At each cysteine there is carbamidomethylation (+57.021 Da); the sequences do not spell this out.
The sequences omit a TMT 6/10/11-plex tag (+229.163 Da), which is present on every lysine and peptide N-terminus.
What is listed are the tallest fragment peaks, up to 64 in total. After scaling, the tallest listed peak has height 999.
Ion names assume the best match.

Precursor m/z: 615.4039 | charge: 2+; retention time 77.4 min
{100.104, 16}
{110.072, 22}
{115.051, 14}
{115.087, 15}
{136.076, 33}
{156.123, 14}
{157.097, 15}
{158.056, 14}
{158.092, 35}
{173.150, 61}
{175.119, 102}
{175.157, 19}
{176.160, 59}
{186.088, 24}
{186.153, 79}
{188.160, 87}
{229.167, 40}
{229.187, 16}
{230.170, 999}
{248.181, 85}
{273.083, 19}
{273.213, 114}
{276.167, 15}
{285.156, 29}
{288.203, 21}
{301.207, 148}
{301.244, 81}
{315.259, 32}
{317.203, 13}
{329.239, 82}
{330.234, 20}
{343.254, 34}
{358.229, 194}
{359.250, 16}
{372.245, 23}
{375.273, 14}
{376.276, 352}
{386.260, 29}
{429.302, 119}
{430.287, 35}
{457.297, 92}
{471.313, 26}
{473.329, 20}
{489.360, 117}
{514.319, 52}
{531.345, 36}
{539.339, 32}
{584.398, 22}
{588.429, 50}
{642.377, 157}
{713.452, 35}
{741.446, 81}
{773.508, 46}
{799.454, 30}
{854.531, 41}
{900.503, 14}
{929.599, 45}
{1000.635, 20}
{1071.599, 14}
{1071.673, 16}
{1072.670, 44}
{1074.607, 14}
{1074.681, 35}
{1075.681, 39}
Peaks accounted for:
mz,ion
230.170,intact tag
376.276,y1
358.229,b2
642.377,b5
301.207,b1
429.302,a3
489.360,y2
273.213,a1
457.297,b3
741.446,b6
514.319,b4
588.429,y3
773.508,y5
929.599,y7
854.531,b7
713.452,a6
285.156,internal-VGQ
330.234,a2
359.250,y1-NH3
Interpretation: AGVGQVIK
Confidence: very high, 99%
Mods: only the fixed ones; Calculated monoisotopic mass: 1228.7909 Da; Matched intensity: 64%; Bonds covered: 7 of 7; Protein match: peptidylprolyl isomerase (EMIHUDRAFT_445648, R1BY65); Organism: Emiliania huxleyi

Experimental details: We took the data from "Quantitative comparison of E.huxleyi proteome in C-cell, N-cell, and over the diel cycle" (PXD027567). The sample was taken from Emiliania huxleyi. Proteolysis was carried out with trypsin. Instrument: Q Exactive HF; fragmentation: HCD.